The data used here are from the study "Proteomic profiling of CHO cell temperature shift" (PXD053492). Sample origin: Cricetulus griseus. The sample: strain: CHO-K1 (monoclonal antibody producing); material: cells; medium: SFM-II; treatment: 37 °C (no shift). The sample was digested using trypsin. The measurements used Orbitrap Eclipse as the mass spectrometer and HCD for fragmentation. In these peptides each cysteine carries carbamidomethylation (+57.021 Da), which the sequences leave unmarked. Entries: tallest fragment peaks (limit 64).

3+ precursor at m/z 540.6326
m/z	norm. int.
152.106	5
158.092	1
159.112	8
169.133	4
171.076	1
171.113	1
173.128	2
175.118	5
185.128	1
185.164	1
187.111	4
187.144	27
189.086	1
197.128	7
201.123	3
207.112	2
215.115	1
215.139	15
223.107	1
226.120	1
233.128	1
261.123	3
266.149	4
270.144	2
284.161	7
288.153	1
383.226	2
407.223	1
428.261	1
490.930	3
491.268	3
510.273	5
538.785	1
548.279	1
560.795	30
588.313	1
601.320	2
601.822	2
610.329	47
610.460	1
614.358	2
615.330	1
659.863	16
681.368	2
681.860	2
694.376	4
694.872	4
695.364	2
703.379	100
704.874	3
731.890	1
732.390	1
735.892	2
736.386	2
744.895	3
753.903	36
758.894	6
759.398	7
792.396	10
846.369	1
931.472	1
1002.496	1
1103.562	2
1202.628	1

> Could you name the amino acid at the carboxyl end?
It is arginine (R).

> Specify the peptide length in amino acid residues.
A total of 15 residues.

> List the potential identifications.
LTSVVTARPFGTQSR - confident, 99%

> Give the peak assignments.
158.092 [y(1)-NH3]; 171.076 [int. TS-H2O]; 173.128 [int. VT-CO]; 175.118 [y(1)]; 187.144 [a(2)]; 189.086 [int. TS]; 197.128 [b(2)-H2O]; 201.123 [int. VT]; 215.139 [b(2)]; 270.144 [int. TSV-H2O]; 284.161 [b(3)-H2O]; 288.153 [int. TSV]; 383.226 [b(4)-H2O]; 428.261 [int. VTAR]; 510.273 [y(9)(2+)]; 548.279 [y(5)]; 560.795 [y(10)(2+)]; 601.320 [y(11)-H2O(2+)]; 601.822 [y(11)-H2O(2+) isotope]; 610.329 [y(11)(2+)]; 659.863 [y(12)(2+)]; 694.376 [y(13)-H2O(2+)]; 694.872 [y(13)-NH3(2+)]; 703.379 [y(13)(2+)]; 744.895 [y(14)-H2O(2+)]; 753.903 [y(14)(2+)]; 792.396 [y(7)]; 931.472 [y(8)-NH3]; 1103.562 [y(10)-NH3]; 1202.628 [y(11)-NH3]

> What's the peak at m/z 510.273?
Assignment for m/z 510.273: y(9)(2+), i.e. the last 9 residues (ARPFGTQSR), charge 2+.

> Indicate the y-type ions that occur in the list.
y1, y5, y7, y9, y10, y11, y12, y13 and y14.

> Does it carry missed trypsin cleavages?
Zero missed sites.

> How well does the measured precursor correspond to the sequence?
The m/z calculates to 540.6336, so the error is -1.9 ppm.